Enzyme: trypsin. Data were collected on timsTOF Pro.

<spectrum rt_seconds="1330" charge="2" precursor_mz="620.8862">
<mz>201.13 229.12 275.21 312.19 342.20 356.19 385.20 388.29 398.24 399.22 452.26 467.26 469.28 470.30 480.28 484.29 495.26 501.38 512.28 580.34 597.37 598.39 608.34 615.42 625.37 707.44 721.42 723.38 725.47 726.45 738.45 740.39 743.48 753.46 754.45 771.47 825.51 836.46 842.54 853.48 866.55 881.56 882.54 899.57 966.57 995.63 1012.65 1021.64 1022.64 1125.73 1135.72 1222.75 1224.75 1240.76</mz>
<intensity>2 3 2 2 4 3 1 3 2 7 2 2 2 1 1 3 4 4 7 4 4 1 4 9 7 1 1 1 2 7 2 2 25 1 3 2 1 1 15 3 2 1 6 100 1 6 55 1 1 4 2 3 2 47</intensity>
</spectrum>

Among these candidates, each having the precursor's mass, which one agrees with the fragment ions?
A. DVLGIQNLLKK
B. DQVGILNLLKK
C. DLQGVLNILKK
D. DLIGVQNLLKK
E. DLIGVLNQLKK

Best fit: D

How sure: confident, 99%
What each peak is: 275.21 = y2, 388.29 = y3, 501.38 = y4, 615.42 = y5, 743.48 = y6, 842.54 = y7, 899.57 = y8, 1012.65 = y9, 1125.73 = y10, 229.12 = b2, 342.20 = b3, 399.22 = b4, 740.39 = b7, 853.48 = b8, 966.57 = b9, 598.39 = y5-NH3, 726.45 = y6-NH3, 882.54 = y8-NH3, 995.63 = y9-NH3, 480.28 = b5-H2O, 608.34 = b6-H2O, 836.46 = b8-NH3, 201.13 = a2, 1240.76 = precursor, 356.19 = internal QNL, 469.28 = internal QNLL